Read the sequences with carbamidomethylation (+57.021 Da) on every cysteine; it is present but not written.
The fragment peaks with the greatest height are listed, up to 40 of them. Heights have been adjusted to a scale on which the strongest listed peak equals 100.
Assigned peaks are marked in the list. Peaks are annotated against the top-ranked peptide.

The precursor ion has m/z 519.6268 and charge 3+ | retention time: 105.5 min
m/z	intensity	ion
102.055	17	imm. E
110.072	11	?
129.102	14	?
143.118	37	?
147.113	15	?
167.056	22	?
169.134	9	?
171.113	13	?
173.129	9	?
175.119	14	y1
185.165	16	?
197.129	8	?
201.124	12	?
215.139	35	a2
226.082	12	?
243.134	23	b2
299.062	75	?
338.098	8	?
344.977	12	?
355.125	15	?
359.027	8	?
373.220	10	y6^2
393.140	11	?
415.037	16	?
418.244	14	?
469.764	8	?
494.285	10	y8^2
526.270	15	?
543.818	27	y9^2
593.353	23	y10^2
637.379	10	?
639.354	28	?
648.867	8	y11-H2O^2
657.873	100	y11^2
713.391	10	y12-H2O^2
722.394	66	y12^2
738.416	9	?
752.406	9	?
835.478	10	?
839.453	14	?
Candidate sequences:
  IEEVVLEARTIER, 99%
Mods: none; Chemical formula: C67H117N19O23; Mass error: +1.0 ppm; Organism: Homo sapiens; Order not shown by the fragments: L6-E7, A8-E12

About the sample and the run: The biological material was derived from Homo sapiens. The sample: method: Q Exactive, LC-MS/MS. Digestion protease: trypsin. Fragmentation used: HCD.